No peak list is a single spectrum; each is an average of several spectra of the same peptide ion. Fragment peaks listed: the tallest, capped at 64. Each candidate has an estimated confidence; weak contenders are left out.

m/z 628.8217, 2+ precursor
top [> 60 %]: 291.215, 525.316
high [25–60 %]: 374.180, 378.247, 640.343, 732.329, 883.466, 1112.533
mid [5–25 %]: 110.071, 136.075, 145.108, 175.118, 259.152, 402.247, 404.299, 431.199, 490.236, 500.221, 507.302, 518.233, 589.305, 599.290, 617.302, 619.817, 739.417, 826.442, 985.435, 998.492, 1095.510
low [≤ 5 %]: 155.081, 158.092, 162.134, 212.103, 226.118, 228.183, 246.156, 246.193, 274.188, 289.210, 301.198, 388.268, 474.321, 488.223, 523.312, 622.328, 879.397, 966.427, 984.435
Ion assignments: 291.22 = y(1)+, 378.25 = y(2)+, 525.32 = y(3)+, 640.34 = y(4)+, 739.42 = y(5)+, 826.44 = y(6)+, 883.47 = y(7)+, 998.49 = y(8)+, 259.15 = b(1)+, 374.18 = b(2)+, 431.20 = b(3)+, 518.23 = b(4)+, 617.30 = b(5)+, 732.33 = b(6)+, 879.40 = b(7)+, 966.43 = b(8)+, 274.19 = y(1)-NH3+, 507.30 = y(3)-H2O+, 622.33 = y(4)-H2O+, 500.22 = b(4)-H2O+, 599.29 = b(5)-H2O+, 490.24 = a(4)+, 589.31 = a(5)+, 619.82 = prec-H2O++, 145.11 = intact tag
Peptide call: (itraq4)-NDGSVDFSK(itraq4), firm
PTMs: an iTRAQ 4-plex tag on the N-terminus and an iTRAQ 4-plex tag on K9
Monoisotopic mass: 1255.6288 Da
Cleavages seen: 8 of 8

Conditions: Material from Plasmodium falciparum was analysed. Fragmentation technique: HCD.